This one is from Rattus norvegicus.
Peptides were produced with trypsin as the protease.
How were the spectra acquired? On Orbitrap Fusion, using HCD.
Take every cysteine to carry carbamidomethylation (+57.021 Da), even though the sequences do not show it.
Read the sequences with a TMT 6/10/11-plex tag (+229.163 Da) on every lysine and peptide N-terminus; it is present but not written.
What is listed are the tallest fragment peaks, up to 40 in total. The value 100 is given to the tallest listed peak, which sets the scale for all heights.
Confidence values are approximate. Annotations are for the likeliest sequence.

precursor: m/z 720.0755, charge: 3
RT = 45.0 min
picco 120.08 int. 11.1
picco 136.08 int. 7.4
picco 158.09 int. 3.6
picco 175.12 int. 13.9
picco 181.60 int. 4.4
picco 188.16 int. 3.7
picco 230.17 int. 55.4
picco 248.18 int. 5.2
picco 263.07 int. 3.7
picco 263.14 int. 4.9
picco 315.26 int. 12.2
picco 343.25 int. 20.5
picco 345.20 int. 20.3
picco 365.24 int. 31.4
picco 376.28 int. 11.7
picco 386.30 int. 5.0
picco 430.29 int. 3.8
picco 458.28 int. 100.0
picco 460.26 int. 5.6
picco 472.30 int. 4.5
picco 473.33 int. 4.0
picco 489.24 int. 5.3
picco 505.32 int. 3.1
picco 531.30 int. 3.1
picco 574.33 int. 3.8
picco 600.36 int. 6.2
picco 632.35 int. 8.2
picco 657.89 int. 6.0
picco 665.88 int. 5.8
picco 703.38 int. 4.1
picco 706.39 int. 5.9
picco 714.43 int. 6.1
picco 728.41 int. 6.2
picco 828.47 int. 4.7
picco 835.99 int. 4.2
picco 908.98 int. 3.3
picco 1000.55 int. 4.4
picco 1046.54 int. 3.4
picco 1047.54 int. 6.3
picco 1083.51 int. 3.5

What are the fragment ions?
y1 +R at 175.12 | y4 +AQD at 489.24 | y9++ at 665.88 | b1 +L at 343.25 | b2 +E at 472.30 | b3 +Q at 600.36 | b5 +ID at 828.47 | b7++ +KE at 657.89 | b8++ +L at 714.43 | y1-NH3 at 158.09 | a1 at 315.26 | intact tag at 230.17

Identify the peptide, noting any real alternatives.
LEQIDKELLEAQDR
Confidence: 99%
Other candidates: nothing close

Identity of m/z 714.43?
The ion b8++ accounts for m/z 714.43: the first 8 residues (LEQIDKEL), charge 2+.

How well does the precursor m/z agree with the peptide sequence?
Computed m/z 720.0755, giving 0.0 ppm error.